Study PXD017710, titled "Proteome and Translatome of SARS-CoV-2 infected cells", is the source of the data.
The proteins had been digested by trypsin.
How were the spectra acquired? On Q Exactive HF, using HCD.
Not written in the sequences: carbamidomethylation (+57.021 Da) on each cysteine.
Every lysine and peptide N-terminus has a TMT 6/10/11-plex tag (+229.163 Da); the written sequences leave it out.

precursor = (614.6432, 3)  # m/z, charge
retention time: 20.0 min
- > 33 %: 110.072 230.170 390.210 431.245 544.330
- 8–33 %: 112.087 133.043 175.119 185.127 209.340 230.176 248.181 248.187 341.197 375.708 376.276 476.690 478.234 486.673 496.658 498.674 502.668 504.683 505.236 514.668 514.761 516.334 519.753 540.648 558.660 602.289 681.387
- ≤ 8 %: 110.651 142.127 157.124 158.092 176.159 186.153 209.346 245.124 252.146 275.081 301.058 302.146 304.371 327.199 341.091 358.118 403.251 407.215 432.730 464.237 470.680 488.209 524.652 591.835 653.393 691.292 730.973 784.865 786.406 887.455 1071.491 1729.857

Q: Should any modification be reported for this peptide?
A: Yep: deamidation on N11.

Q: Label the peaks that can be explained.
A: 175.119 is y1 | 390.210 is y4 | 505.236 is y5 | 602.289 is y6 | 786.406 is y8 | 887.455 is y9 | 431.245 is b2 | 544.330 is b3 | 681.387 is b4 | 341.197 is b4 2+ | 478.234 is b6 2+ | 158.092 is y1-NH3 | 245.124 is y2-NH3 | 302.146 is y3-NH3 | 488.209 is y5-NH3 | 519.753 is b7-H2O 2+ | 403.251 is a2 | 516.334 is a3 | 653.393 is a4 | 185.127 is int. IA | 275.081 is int. CN | 110.072 is Imm-H | 112.087 is Imm-R-NH3 | 133.043 is Imm-C(cam) | 230.170 is cleaved tag

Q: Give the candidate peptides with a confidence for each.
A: SNIHCNTIAPN(deam)AGSR
Probability correct: 0.99

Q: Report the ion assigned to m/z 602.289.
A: The m/z 602.289 peak is y6, meaning the last 6 residues (PNAGSR), charge 1+.